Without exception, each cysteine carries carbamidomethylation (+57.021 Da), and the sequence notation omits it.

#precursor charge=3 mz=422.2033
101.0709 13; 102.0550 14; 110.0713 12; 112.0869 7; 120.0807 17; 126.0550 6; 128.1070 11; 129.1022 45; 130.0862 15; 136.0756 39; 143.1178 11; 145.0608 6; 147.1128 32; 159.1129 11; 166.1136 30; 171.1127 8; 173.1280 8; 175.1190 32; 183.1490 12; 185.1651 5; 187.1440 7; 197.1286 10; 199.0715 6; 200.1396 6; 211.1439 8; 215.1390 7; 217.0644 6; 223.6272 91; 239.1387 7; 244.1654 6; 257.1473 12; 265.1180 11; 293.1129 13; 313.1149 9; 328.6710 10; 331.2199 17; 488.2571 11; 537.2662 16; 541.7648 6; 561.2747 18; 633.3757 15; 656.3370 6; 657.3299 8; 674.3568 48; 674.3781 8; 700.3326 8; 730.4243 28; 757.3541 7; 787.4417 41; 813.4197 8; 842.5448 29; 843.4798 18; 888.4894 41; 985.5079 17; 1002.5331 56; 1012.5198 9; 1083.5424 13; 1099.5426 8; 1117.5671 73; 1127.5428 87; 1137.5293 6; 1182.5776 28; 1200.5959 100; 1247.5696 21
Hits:
- M[+15.9949]DNTLIDDRR	confident
Mods: oxidation on M1; Calculated monoisotopic mass: 1263.5877 Da; Error: +0.3 ppm; Precursor neutral mass: 1263.588 Da
Peak annotations: 112.09 [R-NH3 immonium]; 166.11 [y2++]; 175.12 [y1]; 199.07 [b2-CH4SO]; 223.63 [y3++]; 313.11 [b3-CH4SO]; 331.22 [y2]; 561.27 [y4]; 657.33 [y5-NH3]; 674.36 [y5]; 787.44 [y6]; 888.49 [y7]; 985.51 [y8-NH3]; 1002.53 [y8]; 1099.54 [y9-H2O]; 1117.57 [y9]

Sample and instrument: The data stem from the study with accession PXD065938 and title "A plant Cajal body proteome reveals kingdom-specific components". Organism: Nicotiana benthamiana. Experimental condition: material: leaf nuclear fractions and isolated Cajal bodies; extract: fluorescence-activated sorted nuclei and particles, crosslink reversed; method: label-free, Orbitrap Exploris 480, top20 HCD; pooled peak list. The proteins had been digested by trypsin. Processing: isotope clusters collapsed and converted to charge 1; other peaks left as measured.